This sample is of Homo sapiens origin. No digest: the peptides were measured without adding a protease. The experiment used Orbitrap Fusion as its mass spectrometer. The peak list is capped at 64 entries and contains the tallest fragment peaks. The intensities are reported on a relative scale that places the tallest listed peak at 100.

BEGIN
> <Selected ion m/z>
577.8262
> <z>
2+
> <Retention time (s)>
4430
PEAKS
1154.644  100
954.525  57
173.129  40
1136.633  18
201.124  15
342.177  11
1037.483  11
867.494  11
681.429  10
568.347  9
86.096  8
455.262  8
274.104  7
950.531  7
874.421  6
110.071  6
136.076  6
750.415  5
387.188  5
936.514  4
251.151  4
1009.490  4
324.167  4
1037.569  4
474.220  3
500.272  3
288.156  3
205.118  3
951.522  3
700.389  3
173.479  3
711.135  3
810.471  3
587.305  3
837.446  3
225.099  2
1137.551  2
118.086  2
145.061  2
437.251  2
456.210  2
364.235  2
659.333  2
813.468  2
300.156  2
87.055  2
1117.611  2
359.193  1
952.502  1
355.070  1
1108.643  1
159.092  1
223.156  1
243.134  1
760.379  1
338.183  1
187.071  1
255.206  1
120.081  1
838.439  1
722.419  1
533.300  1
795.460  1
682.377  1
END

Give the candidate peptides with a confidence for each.
SLSGEIILHSV
Certainty: 0.99
Lower-ranked matches: nothing close

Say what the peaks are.
86.096,imm(L/I)
110.071,imm(H)
118.086,y1
145.061,internal SG
173.129,a2
187.071,internal GE
201.124,b2
205.118,y2
223.156,internal LH-CO
225.099,internal HS
243.134,internal EI
251.151,internal LH
274.104,internal SGE
288.156,b3
300.156,internal GEI
324.167,y3-H2O
338.183,internal LHS
342.177,y3
364.235,internal ILH
387.188,internal LSGE
437.251,y4-H2O
455.262,y4
456.210,b5-H2O
474.220,b5
568.347,y5
587.305,b6
681.429,y6
682.377,b7-H2O
700.389,b7
795.460,b8-H2O
810.471,y7
813.468,b8
867.494,y8
936.514,y9-H2O
950.531,b9
954.525,y9
1037.569,b10
1154.644,p

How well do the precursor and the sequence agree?
Error in ppm: +3.1 (calculated m/z 577.8244).

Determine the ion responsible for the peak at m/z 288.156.
mz=288.156; ion=b3; description=the first 3 residues (SLS), charge 1+